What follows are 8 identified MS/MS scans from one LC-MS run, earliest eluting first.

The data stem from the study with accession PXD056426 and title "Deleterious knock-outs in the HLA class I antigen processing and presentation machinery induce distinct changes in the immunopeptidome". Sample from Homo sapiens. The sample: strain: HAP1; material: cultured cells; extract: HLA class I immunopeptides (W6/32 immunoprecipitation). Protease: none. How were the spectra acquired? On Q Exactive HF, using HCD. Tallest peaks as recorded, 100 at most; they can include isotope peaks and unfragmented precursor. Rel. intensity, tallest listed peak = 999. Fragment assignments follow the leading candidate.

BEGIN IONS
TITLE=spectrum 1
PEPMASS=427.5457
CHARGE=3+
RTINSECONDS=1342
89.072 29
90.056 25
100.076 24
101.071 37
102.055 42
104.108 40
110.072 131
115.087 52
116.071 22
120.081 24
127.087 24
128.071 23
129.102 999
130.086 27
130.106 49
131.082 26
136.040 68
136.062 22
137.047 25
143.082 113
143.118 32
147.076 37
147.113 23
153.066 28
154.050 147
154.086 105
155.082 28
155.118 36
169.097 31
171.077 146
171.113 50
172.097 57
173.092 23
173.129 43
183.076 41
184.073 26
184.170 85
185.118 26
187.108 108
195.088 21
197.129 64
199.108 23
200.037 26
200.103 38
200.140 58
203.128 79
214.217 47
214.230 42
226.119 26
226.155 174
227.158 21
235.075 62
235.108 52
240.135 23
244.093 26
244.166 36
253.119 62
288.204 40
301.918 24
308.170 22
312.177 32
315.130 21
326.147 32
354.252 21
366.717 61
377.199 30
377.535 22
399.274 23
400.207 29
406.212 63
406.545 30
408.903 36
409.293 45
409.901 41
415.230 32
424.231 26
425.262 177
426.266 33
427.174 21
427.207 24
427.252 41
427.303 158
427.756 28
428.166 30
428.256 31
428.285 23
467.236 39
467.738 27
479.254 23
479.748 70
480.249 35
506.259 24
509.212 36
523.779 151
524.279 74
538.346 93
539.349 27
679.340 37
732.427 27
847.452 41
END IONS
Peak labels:
288.204 y2
425.262 y3
538.346 y4
732.427 y6
366.717 y6 2+
847.452 y7
424.231 y7 2+
523.779 y9 2+
235.075 b2
479.254 y8-H2O 2+
479.748 y8-NH3 2+
171.077 b2-CH4SO
406.212 precursor-CH4SO 3+
101.071 immonium Q
110.072 immonium H
406.545 precursor-CH4SO 3+ isotope
426.266 y3 isotope
480.249 y8-NH3 2+ isotope
524.279 y9 2+ isotope
539.349 y4 isotope
Assignment: SM(+15.99)AQDGHIHRL (confidence 99%)
Mods: oxidation on M2
Elemental formula: C52H85N19O17S
Bonds covered: 6 of 10
Protein's organism: Homo sapiens

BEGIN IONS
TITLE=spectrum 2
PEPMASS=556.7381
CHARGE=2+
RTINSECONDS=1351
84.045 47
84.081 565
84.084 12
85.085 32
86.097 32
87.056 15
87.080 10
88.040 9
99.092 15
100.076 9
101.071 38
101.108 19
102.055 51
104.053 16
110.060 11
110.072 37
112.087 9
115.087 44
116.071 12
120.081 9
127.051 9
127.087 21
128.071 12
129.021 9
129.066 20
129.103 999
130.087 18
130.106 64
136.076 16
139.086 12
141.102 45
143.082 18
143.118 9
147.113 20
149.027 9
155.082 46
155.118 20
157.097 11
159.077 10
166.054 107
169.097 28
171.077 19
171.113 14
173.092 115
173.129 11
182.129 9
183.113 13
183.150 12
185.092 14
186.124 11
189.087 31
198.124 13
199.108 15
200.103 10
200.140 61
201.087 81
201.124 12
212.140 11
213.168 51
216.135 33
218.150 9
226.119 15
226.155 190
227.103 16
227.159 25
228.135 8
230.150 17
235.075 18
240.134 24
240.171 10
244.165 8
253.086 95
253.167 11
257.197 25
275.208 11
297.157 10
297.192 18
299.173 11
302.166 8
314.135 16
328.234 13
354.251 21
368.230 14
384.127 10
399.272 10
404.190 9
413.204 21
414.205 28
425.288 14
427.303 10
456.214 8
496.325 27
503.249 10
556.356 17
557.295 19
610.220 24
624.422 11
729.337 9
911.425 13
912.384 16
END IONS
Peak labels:
166.054 y1
253.086 y2
384.127 y3
610.220 y5
912.384 y8
201.087 b2
503.249 b5
729.337 b7
189.087 y2-CH4SO
235.075 y2-H2O
173.092 a2
84.045 immonium E-H2O
84.081 immonium K-NH3
101.108 immonium K
102.055 immonium E
104.053 immonium M
85.085 immonium K-NH3 isotope
Assignment: AESKSPEMSM(+15.99) (confidence 90%)
Mods: oxidation on M10
Elemental formula: C43H73N11O19S2
Bonds covered: 5 of 9
Protein's organism: Homo sapiens

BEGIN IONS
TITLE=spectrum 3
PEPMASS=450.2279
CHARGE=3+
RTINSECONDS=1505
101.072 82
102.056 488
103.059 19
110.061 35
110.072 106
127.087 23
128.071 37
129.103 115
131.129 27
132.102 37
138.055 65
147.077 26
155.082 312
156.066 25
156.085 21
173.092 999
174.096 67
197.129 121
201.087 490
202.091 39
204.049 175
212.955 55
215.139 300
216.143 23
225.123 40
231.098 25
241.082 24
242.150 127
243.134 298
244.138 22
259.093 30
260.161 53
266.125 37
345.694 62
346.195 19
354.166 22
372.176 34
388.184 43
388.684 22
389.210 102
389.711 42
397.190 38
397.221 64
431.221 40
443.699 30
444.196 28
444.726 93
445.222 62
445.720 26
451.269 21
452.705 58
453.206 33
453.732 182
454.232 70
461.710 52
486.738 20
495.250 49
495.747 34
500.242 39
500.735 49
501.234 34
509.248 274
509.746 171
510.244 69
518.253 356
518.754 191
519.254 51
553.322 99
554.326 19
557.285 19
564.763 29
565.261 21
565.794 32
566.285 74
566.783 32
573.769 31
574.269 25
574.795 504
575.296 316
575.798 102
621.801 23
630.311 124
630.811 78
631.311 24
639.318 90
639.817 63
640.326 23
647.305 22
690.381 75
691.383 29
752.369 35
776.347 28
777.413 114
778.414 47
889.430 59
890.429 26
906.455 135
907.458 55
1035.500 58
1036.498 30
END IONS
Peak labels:
132.102 y1
260.161 y2
397.221 y3
553.322 y4
690.381 y5
345.694 y5 2+
777.413 y6
389.210 y6 2+
906.455 y7
453.732 y7 2+
1035.500 y8
518.253 y8 2+
574.795 y9 2+
639.318 y10 2+
201.087 b2
242.150 y2-H2O
243.134 y2-NH3
889.430 y7-NH3
444.726 y7-H2O 2+
445.222 y7-NH3 2+
509.248 y8-H2O 2+
565.794 y9-H2O 2+
566.285 y9-NH3 2+
630.311 y10-H2O 2+
173.092 a2
231.098 internal-EE-CO
241.082 internal-EE-H2O
259.093 internal-EE
266.125 internal-HQ
354.166 internal-ELE-H2O
372.176 internal-ELE
510.244 internal-ESHR
101.072 immonium Q
102.056 immonium E
110.072 immonium H
103.059 immonium E isotope
174.096 a2 isotope
202.091 b2 isotope
244.138 y2-NH3 isotope
346.195 y5 2+ isotope
389.711 y6 2+ isotope
445.720 y7-NH3 2+ isotope
454.232 y7 2+ isotope
509.746 y8-H2O 2+ isotope
518.754 y8 2+ isotope
519.254 y8 2+ 2nd isotope
554.326 y4 isotope
566.783 y9-NH3 2+ isotope
575.296 y9 2+ isotope
575.798 y9 2+ 2nd isotope
630.811 y10-H2O 2+ isotope
631.311 y10-H2O 2+ 2nd isotope
639.817 y10 2+ isotope
691.383 y5 isotope
778.414 y6 isotope
890.429 y7-NH3 isotope
907.458 y7 isotope
1036.498 y8 isotope
Assignment: AELEESHRHQL (confidence 99%)
Mods: none
Elemental formula: C56H89N19O20
Bonds covered: 10 of 10
Protein's organism: Homo sapiens

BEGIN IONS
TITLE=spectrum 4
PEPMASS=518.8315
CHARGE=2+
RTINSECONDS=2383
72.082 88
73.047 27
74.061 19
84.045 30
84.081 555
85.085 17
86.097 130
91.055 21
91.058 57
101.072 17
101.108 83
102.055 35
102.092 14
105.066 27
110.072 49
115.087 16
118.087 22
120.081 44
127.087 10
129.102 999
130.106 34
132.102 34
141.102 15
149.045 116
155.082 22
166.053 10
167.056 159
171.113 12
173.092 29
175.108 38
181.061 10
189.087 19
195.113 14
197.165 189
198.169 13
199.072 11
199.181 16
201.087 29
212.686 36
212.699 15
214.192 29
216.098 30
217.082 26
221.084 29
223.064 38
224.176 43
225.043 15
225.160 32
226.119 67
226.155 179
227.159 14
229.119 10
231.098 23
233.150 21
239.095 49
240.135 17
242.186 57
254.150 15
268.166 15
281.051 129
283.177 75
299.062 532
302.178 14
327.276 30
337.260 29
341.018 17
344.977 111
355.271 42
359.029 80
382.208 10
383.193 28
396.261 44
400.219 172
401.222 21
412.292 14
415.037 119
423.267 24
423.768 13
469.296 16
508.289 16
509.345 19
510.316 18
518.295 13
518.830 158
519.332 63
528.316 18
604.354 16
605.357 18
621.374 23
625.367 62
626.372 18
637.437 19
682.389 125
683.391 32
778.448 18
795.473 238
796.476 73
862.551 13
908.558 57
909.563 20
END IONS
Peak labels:
118.087 y1
175.108 y2
400.219 y4
528.316 y5
625.367 y6
682.389 y7
795.473 y8
908.558 y9
242.186 b2
355.271 b3
412.292 b4
509.345 b5
637.437 b6
862.551 b8
382.208 y4-H2O
383.193 y4-NH3
778.448 y8-NH3
224.176 b2-H2O
225.160 b2-NH3
337.260 b3-H2O
423.267 b8-NH3 2+
101.108 a1
214.192 a2
327.276 a3
510.316 precursor-NH3 2+
518.830 precursor 2+
268.166 internal-LGP
283.177 internal-GPK
396.261 internal-LGPK
508.289 internal-PKPQG
72.082 immonium V
84.045 immonium Q-NH3
84.081 immonium K-NH3
86.097 immonium L/I
101.072 immonium Q
85.085 immonium K-NH3 isotope
401.222 y4 isotope
423.768 b8-NH3 2+ isotope
519.332 precursor 2+ isotope
626.372 y6 isotope
683.391 y7 isotope
796.476 y8 isotope
909.563 y9 isotope
Assignment: KILGPKPQGV (confidence 99%)
Mods: none
Elemental formula: C48H85N13O12
Bonds covered: 8 of 9
Protein's organism: Homo sapiens

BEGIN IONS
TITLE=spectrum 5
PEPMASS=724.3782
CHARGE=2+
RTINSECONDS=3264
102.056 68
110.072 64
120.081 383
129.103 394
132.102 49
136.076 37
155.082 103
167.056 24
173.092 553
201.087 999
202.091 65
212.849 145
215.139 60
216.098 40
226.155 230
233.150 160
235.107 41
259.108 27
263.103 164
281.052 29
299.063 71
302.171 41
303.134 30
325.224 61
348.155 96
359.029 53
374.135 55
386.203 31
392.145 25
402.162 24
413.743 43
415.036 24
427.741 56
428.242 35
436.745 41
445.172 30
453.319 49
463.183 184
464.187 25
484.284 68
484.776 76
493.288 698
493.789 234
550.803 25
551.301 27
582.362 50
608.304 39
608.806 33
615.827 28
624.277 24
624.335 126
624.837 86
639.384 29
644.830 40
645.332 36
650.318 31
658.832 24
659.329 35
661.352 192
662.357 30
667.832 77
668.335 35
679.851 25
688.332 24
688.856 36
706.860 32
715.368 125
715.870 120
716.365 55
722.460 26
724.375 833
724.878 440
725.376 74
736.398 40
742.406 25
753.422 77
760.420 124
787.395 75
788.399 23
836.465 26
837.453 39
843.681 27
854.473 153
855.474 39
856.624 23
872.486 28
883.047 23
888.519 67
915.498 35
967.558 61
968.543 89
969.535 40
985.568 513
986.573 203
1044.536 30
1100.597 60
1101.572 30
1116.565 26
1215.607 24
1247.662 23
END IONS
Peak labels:
132.102 y1
233.150 y2
661.352 y6
760.420 y7
888.519 y8
985.568 y9
493.288 y9 2+
1100.597 y10
550.803 y10 2+
1247.662 y11
624.335 y11 2+
688.856 y12 2+
201.087 b2
348.155 b3
463.183 b4
688.332 b6
787.395 b7
915.498 b8
1044.536 b9
1215.607 b11
608.304 b11 2+
658.832 b12 2+
215.139 y2-H2O
386.203 y4-H2O
742.406 y7-H2O
967.558 y9-H2O
968.543 y9-NH3
484.284 y9-H2O 2+
484.776 y9-NH3 2+
615.827 y11-NH3 2+
679.851 y12-H2O 2+
445.172 b4-H2O
650.318 b12-NH3 2+
173.092 a2
715.368 precursor-H2O 2+
724.375 precursor 2+
216.098 internal-NT
226.155 internal-PK
235.107 internal-FD-CO
263.103 internal-FD
325.224 internal-PKV
374.135 internal-EFD-H2O
392.145 internal-EFD
402.162 internal-EGNT
453.319 internal-PKVK
582.362 internal-PKVKE
639.384 internal-PKVKEG
102.056 immonium E
120.081 immonium F
202.091 b2 isotope
464.187 b4 isotope
493.789 y9 2+ isotope
551.301 y10 2+ isotope
608.806 b11 2+ isotope
624.837 y11 2+ isotope
659.329 b12 2+ isotope
662.357 y6 isotope
715.870 precursor-H2O 2+ isotope
716.365 precursor-H2O 2+ 2nd isotope
724.878 precursor 2+ isotope
725.376 precursor 2+ 2nd isotope
788.399 b7 isotope
986.573 y9 isotope
Assignment: AEFDPKVKEGNTL (confidence 99%)
Mods: none
Elemental formula: C64H102N16O22
Bonds covered: 11 of 12
Protein's organism: Homo sapiens

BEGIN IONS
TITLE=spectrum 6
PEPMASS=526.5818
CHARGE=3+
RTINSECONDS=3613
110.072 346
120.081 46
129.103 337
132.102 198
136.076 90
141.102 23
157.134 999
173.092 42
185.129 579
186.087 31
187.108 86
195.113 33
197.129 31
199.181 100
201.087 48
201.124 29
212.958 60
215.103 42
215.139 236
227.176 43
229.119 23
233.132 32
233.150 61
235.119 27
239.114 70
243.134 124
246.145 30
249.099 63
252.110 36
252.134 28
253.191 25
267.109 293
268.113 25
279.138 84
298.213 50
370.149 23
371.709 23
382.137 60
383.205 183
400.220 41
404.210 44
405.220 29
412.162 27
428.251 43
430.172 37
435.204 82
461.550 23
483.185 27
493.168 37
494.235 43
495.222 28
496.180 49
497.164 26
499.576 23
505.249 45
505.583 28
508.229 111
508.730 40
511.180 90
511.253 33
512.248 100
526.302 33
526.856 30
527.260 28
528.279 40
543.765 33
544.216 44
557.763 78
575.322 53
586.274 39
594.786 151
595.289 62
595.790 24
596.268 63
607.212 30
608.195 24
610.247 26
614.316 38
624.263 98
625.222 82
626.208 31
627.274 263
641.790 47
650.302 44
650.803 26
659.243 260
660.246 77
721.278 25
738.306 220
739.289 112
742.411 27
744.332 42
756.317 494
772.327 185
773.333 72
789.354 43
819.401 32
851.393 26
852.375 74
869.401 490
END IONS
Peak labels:
132.102 y1
279.138 y2
267.109 b2
430.172 b3
544.216 b4
659.243 b5
772.327 b6
508.229 b8 2+
557.763 b9 2+
586.274 b10 2+
650.302 b11 2+
215.139 y2-CH4SO
400.220 y4-CH4SO
614.316 y6-CH4SO
742.411 y7-CH4SO
249.099 b2-H2O
412.162 b3-H2O
641.790 b11-NH3 2+
239.114 a2
744.332 a6
505.249 precursor-CH4SO 3+
110.072 immonium H
136.076 immonium Y
268.113 b2 isotope
505.583 precursor-CH4SO 3+ isotope
508.730 b8 2+ isotope
650.803 b11 2+ isotope
660.246 b5 isotope
773.333 b6 isotope
Assignment: HEYNDIKDVGQM(+15.99)L (confidence 99%)
Mods: oxidation on M12
Elemental formula: C67H104N18O24S
Bonds covered: 10 of 12
Protein's organism: Homo sapiens
Likely co-fragmented peptide: ALIEDEHNL (2+), giving b2 185.129, y2 246.145, b3 298.213, y3 383.205, y4 512.248, y5 627.274, y6 756.317, y7 869.401

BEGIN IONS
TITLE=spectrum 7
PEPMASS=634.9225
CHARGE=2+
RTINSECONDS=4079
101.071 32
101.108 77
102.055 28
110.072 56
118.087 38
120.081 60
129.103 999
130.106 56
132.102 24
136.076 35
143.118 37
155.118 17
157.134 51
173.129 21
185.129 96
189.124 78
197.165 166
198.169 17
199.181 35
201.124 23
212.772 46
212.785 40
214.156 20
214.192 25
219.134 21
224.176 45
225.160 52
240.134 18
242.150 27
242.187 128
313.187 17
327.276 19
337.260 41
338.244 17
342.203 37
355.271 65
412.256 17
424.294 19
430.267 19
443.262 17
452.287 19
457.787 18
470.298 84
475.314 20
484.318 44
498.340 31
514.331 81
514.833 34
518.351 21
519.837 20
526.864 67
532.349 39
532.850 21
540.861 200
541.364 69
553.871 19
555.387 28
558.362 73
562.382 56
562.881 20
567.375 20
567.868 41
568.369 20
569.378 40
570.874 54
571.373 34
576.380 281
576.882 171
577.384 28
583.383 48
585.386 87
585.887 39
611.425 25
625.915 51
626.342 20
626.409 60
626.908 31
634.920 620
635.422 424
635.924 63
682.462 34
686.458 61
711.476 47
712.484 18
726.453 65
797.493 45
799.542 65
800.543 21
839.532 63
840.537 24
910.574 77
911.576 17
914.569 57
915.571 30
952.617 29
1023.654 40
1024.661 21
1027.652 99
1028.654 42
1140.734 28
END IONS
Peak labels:
118.087 y1
189.124 y2
430.267 y4
558.362 y5
686.458 y6
799.542 y7
914.569 y8
457.787 y8 2+
1027.652 y9
514.331 y9 2+
1140.734 y10
570.874 y10 2+
242.187 b2
355.271 b3
470.298 b4
583.383 b5
711.476 b6
484.318 b8 2+
540.861 b9 2+
576.380 b10 2+
412.256 y4-H2O
224.176 b2-H2O
225.160 b2-NH3
337.260 b3-H2O
338.244 b3-NH3
452.287 b4-H2O
475.314 b8-H2O 2+
532.349 b9-NH3 2+
567.375 b10-H2O 2+
567.868 b10-NH3 2+
101.108 a1
214.192 a2
327.276 a3
555.387 a5
625.915 precursor-H2O 2+
626.409 precursor-NH3 2+
634.920 precursor 2+
157.134 internal-LA-CO
185.129 internal-LA
214.156 internal-QL-CO
242.150 internal-QL
313.187 internal-QLA
342.203 internal-LLD
498.340 internal-LKKQ
101.071 immonium Q
514.833 y9 2+ isotope
532.850 b9-NH3 2+ isotope
541.364 b9 2+ isotope
568.369 b10-NH3 2+ isotope
571.373 y10 2+ isotope
576.882 b10 2+ isotope
577.384 b10 2+ 2nd isotope
626.908 precursor-NH3 2+ isotope
635.422 precursor 2+ isotope
635.924 precursor 2+ 2nd isotope
712.484 b6 isotope
800.543 y7 isotope
915.571 y8 isotope
1028.654 y9 isotope
Assignment: KLLDLKKQLAV (confidence 99%)
Mods: none
Elemental formula: C59H109N15O15
Bonds covered: 10 of 10
Protein's organism: Homo sapiens

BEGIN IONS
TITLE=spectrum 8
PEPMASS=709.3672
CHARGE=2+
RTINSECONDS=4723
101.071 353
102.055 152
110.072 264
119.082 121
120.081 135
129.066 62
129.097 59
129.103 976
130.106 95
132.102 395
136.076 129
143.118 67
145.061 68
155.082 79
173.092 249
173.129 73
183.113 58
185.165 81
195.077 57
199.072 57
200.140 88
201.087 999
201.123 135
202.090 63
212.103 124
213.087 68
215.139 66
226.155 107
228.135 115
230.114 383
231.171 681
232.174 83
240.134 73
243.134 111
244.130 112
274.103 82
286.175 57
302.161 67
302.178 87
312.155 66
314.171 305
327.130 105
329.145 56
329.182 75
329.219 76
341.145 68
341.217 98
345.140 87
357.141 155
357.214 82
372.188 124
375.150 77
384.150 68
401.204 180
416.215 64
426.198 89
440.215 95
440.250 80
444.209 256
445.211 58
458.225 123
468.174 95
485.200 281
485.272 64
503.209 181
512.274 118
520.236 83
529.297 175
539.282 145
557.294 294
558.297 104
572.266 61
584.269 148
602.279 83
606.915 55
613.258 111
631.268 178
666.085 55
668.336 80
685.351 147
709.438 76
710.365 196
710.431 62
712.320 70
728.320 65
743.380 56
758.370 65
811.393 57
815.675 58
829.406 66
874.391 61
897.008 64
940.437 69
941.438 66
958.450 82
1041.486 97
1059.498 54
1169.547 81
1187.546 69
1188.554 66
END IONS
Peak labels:
132.102 y1
231.171 y2
201.087 b2
314.171 b3
401.204 b4
458.225 b5
557.294 b6
685.351 b7
829.406 b9
958.450 b10
1059.498 b11
1187.546 b12
341.217 y3-H2O
440.215 b5-H2O
539.282 b6-H2O
811.393 b9-H2O
940.437 b10-H2O
1041.486 b11-H2O
1169.547 b12-H2O
173.092 a2
286.175 a3
529.297 a6
244.130 internal-SGV
274.103 internal-GSE
329.182 internal-TQV
357.214 internal-ISGV
372.188 internal-SGVQ
375.150 internal-GSET
101.071 immonium Q
102.055 immonium E
202.090 b2 isotope
232.174 y2 isotope
558.297 b6 isotope
941.438 b10-H2O isotope
1188.554 b12 isotope
Assignment: AEISGVQGSETQVL (confidence 99%)
Mods: none
Elemental formula: C59H100N16O24
Bonds covered: 11 of 13
Protein's organism: Homo sapiens